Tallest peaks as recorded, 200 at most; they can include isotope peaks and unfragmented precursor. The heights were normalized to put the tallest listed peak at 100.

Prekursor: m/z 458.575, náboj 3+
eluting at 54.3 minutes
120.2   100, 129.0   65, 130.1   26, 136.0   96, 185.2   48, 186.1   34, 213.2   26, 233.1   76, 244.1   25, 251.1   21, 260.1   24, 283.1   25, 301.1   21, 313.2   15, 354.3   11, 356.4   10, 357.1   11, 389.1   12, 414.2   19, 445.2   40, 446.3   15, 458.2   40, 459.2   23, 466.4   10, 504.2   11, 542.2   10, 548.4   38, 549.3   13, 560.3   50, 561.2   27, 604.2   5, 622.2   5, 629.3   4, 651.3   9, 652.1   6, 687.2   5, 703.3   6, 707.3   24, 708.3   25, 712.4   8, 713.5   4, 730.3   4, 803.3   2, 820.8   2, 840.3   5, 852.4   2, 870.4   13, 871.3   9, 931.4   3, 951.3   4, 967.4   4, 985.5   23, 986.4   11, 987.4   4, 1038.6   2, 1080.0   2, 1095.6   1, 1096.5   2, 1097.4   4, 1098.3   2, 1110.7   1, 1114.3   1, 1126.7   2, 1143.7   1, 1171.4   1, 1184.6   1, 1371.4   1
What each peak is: {"260.1": "y2", "445.2": "y4", "560.3": "y5", "707.3": "y6", "354.3": "y6++", "870.4": "y7", "985.5": "y8", "389.1": "b3", "504.2": "b4", "129.0": "y1-H2O", "852.4": "y7-H2O", "967.4": "y8-H2O", "1097.4": "b9-NH3", "233.1": "a2", "120.2": "imm(F)", "136.0": "imm(Y)", "446.3": "y4 isotope", "871.3": "y7 isotope", "1098.3": "b9-NH3 isotope"}
Leading candidate: FLQDYFDGKLK
Confidence: firm, 99%
Calculated mass: 1372.7027 Da | Explained intensity: 51% | Bonds covered: 6 of 10 | Measured neutral mass: 1372.703 Da | Stretches of unproven order: F1-Q3, G8-K9, L10-K11

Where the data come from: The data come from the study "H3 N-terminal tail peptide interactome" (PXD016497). Taxonomy: Xenopus laevis. The digesting enzyme was trypsin. How were the spectra acquired? On Orbitrap Fusion, using HCD. Low-resolution MS/MS; allow 0.5 m/z on fragment masses.